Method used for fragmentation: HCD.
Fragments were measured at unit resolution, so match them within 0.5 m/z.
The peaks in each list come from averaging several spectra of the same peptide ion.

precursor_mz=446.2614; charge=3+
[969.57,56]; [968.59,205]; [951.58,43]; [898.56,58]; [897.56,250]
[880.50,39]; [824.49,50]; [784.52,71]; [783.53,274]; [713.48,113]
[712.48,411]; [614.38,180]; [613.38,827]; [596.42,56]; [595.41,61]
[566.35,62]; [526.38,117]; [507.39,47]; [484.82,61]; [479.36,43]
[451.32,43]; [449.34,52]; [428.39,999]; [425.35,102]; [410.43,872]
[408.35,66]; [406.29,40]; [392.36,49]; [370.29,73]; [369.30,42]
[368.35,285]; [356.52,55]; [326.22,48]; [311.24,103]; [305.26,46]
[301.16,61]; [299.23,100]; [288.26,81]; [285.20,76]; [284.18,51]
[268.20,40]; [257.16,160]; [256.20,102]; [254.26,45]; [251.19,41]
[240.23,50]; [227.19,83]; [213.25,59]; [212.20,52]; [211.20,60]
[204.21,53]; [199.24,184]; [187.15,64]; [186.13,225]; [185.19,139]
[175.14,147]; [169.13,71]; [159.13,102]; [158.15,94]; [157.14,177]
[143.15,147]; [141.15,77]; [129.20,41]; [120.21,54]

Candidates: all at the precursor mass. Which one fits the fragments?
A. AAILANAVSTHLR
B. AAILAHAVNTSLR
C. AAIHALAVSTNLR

A fits best.

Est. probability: 99%
Ion assignments: b2 = 143.15 | y1-H2O = 157.14 | y1 = 175.14 | b4^2 = 185.19 | y3^2 = 213.25 | b3 = 256.20 | y2 = 288.26 | y7^2 = 392.36 | b9^2 = 406.29 | y3 = 425.35 | y8^2 = 449.34 | y9^2 = 484.82 | y4 = 526.38 | y5-H2O = 595.41 | y5 = 613.38 | y5+i = 614.38 | y6 = 712.48 | y6+i = 713.48 | y7 = 783.53 | y7+i = 784.52 | y8-NH3 = 880.50 | y8 = 897.56 | y8+i = 898.56 | y9-NH3 = 951.58 | y9 = 968.59 | y9+i = 969.57